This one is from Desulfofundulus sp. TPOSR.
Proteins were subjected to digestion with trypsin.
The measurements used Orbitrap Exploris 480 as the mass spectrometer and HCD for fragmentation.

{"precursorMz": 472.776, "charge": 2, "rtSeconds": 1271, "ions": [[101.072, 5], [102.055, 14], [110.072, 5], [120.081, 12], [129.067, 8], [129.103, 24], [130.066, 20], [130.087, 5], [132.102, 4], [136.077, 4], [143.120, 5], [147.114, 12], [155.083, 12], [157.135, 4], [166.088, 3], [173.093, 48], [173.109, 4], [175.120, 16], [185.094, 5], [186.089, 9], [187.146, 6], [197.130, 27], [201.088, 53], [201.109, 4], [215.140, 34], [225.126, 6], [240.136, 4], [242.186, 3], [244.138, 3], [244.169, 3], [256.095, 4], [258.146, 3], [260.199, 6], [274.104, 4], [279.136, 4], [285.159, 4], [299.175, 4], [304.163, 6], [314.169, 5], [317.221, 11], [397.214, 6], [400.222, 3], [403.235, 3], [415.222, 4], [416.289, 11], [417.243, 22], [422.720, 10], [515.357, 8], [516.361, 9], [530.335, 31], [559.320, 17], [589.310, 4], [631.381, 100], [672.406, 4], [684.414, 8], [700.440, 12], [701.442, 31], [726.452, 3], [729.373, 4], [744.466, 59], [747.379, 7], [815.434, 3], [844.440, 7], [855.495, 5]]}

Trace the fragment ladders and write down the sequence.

The precursor sits at m/z 472.776 with charge 2+, so the neutral mass is 943.537 Da.

The y ions, taken from the C-terminus, build up from water plus a proton (19.018):
y1 175.120: +156.102 = R
y2 304.163: +129.043 = E
y3 417.243: +113.080 = L/I
y4 530.335: +113.092 = L/I
y5 631.381: +101.046 = T
y6 744.466: +113.085 = L/I
From the final y ion to the full peptide (MH+): 200.08 = a gap that fits A + E, or C + P (order open)

b series, N-terminal residue first, counted from a proton (1.007):
b2 201.088: +200.081 = a gap that fits A + E, or C + P (order open)
b3 314.169: +113.081 = L/I
b4 415.222: +101.053 = T

Reading, N- to C-terminus: <gap 200.081>LTLLER (unresolved stretches are given as masses). Each L may be isoleucine.

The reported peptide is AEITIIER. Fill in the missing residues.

200.081 = AE (calculated 200.080)
Its calculated mass is 943.534 Da, and the precursor gives 943.537.

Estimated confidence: confident, 99%
Ion assignments:
immonium E: 102.055
a2: 173.093
y1: 175.120
internal IT-CO: 187.146
internal IT-H2O: 197.130
b2: 201.088
internal IT: 215.140
y2: 304.163
b3: 314.169
b4-H2O: 397.214
y3-NH3: 400.222
b4: 415.222
y3: 417.243
y4: 530.335
y5: 631.381
y6-H2O: 726.452
y6: 744.466
y7-H2O: 855.495